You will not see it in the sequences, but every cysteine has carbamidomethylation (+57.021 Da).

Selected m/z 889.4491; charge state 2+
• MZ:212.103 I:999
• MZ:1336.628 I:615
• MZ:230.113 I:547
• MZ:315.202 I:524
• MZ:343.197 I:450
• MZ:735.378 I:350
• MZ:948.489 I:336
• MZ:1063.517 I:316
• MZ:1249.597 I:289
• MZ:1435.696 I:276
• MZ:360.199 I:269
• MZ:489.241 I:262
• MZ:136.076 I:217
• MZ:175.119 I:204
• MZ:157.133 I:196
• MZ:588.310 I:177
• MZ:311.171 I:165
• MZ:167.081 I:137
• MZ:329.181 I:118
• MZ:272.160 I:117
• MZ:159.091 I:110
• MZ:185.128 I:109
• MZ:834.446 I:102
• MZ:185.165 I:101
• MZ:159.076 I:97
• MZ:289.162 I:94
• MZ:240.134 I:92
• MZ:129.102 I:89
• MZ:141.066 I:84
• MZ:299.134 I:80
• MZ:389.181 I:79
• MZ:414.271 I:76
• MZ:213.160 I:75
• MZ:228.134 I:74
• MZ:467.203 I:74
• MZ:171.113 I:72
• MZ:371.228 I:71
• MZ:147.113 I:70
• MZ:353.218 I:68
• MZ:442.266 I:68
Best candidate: ASAIVSWDNVFVEANR [99%]
Elemental formula: C79H120N22O25
Monoisotopic mass: 1776.8795 Da
Mass error: +2.3 ppm
Measured neutral mass: 1776.884 Da
Order not shown by the fragments: A1-S2
Annotated peaks:
- y1, 175.12
- y2, 289.16
- y3, 360.20
- y4, 489.24
- y5, 588.31
- y6, 735.38
- y7, 834.45
- y8, 948.49
- y9, 1063.52
- y10, 1249.60
- y11, 1336.63
- y12, 1435.70
- b2, 159.08
- b3, 230.11
- b4, 343.20
- b5, 442.27
- b2-H2O, 141.07
- b3-H2O, 212.10
- a4, 315.20
- a5, 414.27
- int(AI-CO), 157.13
- int(AI), 185.13
- int(IV-CO), 185.17
- int(IV), 213.16
- int(SAI), 272.16
- int(SAIV), 371.23
- W immonium, 159.09

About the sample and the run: Proteins were subjected to digestion with trypsin. MS2 spectra: HCD, acquired on Q Exactive.